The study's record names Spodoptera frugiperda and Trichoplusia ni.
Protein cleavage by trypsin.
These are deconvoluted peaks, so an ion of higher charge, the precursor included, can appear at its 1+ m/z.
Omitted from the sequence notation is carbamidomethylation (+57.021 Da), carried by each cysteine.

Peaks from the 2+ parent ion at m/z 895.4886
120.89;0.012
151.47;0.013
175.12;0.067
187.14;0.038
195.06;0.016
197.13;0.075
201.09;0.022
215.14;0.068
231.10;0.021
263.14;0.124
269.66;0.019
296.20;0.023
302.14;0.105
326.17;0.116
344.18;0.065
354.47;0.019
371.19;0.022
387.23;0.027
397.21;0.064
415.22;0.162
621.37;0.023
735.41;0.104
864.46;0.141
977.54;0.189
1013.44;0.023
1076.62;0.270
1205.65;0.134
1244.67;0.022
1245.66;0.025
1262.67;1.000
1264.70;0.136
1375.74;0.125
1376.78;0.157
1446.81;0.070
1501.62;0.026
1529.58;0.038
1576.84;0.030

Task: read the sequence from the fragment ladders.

Neutral precursor mass: 1788.963 Da, from m/z 895.4886 at charge 2+.

y ions, from the C-terminus, starting at water plus a proton (19.018):
y1 175.12: +156.10 = R
y? 621.37: +446.25 = a stretch of undetermined residues
y? 735.41: +114.04 = N
y? 864.46: +129.05 = E
y? 977.54: +113.08 = L/I
y? 1076.62: +99.08 = V
y? 1205.65: +129.03 = E
y? 1262.67: +57.02 = G
y? 1375.74: +113.07 = L/I
What remains between the final y ion and the whole peptide (MH+)? 414.23 = a stretch of undetermined residues

From the N-terminus, the b series, with one proton (1.007) as its origin:
b2 215.14: +214.13 = a mass that would fit L/I + T
b3 344.18: +129.04 = E
b4 415.22: +71.04 = A

Combined: <gap 214.13>EALGEVLEN<gap 446.25>R. These steps give only the mass of each gap. Leu and Ile weigh the same, so both are written L.

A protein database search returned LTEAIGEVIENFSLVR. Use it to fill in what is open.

214.13 = LT (calculated 214.132)
446.25 = FSLV (calculated 446.253)
Its calculated mass is 1788.962 Da, and the precursor gives 1788.963.

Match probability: 0.99
Assigned peaks: 175.12 [y1] | 621.37 [y5] | 735.41 [y6] | 864.46 [y7] | 977.54 [y8] | 1076.62 [y9] | 1205.65 [y10] | 1262.67 [y11] | 1375.74 [y12] | 1446.81 [y13] | 215.14 [b2] | 344.18 [b3] | 415.22 [b4] | 1244.67 [y11-H2O] | 1245.66 [y11-NH3] | 197.13 [b2-H2O] | 326.17 [b3-H2O] | 397.21 [b4-H2O] | 187.14 [a2] | 387.23 [a4] | 201.09 [int(EA)] | 231.10 [int(TE)] | 302.14 [int(TEA)] | 371.19 [int(EAIG)]